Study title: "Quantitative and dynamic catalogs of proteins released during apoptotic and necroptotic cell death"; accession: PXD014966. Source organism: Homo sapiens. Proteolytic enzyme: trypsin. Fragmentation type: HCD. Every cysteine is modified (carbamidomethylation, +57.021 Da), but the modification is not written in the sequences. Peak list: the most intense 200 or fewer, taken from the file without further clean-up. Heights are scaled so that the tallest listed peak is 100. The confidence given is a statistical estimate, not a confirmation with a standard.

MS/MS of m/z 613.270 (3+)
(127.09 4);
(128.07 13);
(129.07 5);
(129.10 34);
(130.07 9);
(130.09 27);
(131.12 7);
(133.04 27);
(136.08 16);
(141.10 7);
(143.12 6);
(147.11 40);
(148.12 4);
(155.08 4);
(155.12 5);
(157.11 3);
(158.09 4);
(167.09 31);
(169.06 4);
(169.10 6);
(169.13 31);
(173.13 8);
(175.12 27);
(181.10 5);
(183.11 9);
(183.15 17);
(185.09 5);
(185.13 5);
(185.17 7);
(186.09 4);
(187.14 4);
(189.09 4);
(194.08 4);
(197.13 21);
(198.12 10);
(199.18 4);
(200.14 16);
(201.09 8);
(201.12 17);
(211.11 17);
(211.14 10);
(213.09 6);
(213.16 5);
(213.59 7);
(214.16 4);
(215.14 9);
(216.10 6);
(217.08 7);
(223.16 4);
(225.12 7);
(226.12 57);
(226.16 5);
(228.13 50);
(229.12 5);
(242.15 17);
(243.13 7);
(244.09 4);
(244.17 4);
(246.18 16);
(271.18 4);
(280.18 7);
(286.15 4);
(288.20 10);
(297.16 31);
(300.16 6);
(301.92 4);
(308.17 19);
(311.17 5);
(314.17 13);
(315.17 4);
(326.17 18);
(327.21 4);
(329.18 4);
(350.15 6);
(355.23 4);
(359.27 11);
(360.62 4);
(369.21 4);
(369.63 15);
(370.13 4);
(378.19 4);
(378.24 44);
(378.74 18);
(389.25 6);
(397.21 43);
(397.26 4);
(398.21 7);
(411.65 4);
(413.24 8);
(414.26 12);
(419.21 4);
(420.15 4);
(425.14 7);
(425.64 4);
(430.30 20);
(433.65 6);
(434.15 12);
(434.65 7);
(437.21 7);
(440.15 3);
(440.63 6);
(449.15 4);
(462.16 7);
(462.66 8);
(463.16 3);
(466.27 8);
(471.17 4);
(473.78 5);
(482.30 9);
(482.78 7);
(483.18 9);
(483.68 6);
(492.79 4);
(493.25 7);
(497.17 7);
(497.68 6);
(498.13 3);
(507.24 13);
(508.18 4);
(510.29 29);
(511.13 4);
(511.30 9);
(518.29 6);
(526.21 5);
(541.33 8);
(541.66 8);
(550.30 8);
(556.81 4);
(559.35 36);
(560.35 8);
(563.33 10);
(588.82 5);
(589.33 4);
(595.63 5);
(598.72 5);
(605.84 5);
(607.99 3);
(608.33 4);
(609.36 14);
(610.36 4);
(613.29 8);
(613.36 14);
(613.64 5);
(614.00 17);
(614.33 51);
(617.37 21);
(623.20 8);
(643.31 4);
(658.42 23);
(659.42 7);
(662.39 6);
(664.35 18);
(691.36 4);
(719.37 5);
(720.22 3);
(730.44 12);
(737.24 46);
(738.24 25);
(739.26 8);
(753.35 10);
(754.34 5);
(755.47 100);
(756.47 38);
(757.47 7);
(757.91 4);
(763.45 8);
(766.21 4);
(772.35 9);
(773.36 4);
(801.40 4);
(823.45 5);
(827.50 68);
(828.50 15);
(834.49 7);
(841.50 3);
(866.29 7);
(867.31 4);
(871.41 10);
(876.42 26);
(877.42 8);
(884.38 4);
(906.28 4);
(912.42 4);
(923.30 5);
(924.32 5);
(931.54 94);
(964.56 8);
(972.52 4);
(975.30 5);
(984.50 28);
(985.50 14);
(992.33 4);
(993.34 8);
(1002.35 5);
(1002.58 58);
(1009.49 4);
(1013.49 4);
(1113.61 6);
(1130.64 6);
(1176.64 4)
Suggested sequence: VQVQDNEGCPVEALVK with an iron(III) ion in place of three protons (+52.911 Da) (unlocalised) (fairly high)
Protein: Filamin-A (FLNA, P21333); Protein positions: 709-724; Taxon: Homo sapiens
Ions assigned:
| m/z | ion |
|---|---|
| 755.47 | y7 |
| 228.13 | b2 |
| 737.24 | b6 |
| 378.24 | y7 2+ |
| 397.21 | int(PVEA) |
| 147.11 | y1 |
| 756.47 | y7 M+1 |
| 559.35 | y5 |
| 129.10 | y1-H2O |
| 510.29 | int(PVEAL) |
| 133.04 | imm C(cam) |
| 130.09 | y1-NH3 |
| 738.24 | b6 M+1 |
| 658.42 | y6 |
| 430.30 | y4 |
| 378.74 | y7 2+ M+1 |
| 326.17 | int(PVE) |
| 211.11 | b2-NH3 |
| 246.18 | y2 |
| 200.14 | a2 |
| 609.36 | int(PVEALV) |
| 314.17 | int(EAL) |
| 359.27 | y3 |
| 511.30 | int(PVEAL) M+1 |
| 541.33 | y5-H2O |
| 560.35 | y5 M+1 |
| 413.24 | int(VEAL) |
| 623.20 | b5 |
| 280.18 | y5 2+ |
| 659.42 | y6 M+1 |
| 866.29 | b7 |
| 757.47 | y7 M+2 |
| 398.21 | int(PVEA) M+1 |
| 300.16 | int(VEA) |
| 327.21 | b3 |
| 610.36 | int(PVEALV) M+1 |
| 906.28 | b8-NH3 |
| 148.12 | y1 M+1 |
| 972.52 | y9 |
| 720.22 | b6-NH3 |